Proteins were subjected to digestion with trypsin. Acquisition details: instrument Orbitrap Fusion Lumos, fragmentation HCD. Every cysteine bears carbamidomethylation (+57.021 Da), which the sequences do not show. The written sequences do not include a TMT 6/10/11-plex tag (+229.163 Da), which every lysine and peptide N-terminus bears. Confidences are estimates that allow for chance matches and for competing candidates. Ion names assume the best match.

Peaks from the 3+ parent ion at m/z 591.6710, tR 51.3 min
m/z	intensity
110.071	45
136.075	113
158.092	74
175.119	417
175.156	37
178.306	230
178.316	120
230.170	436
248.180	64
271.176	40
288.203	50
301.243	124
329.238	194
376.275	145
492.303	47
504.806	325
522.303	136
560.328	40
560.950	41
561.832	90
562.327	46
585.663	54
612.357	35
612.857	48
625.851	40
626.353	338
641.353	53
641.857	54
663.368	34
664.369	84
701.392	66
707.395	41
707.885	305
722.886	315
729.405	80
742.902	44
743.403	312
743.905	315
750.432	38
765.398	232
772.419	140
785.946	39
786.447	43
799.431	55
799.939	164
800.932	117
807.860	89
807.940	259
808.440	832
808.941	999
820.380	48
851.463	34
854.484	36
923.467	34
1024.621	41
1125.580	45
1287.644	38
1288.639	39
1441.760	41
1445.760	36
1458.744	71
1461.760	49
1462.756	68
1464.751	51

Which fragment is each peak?
  175.12 y1 +R
  288.20 y2 +L
  522.30 y4 +YA
  504.81 y6++ +KE
  641.35 y9++ +GTD
  722.89 y10++ +Y
  329.24 b1 +V
  492.30 b2 +Y
  765.40 b5 +GTD
  561.83 b6++ +K
  626.35 b7++ +E
  707.89 b8++ +Y
  743.40 b9++ +A
  799.94 b10++ +L
  158.09 y1-NH3
  271.18 y2-NH3
  301.24 a1
  585.66 prec-H2O+++
  136.08 immonium Y
  230.17 cleaved tag
  641.86 y9++ iso1
  743.91 b9++ iso1

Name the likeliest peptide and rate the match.
VYGTDKEYALR - 0.99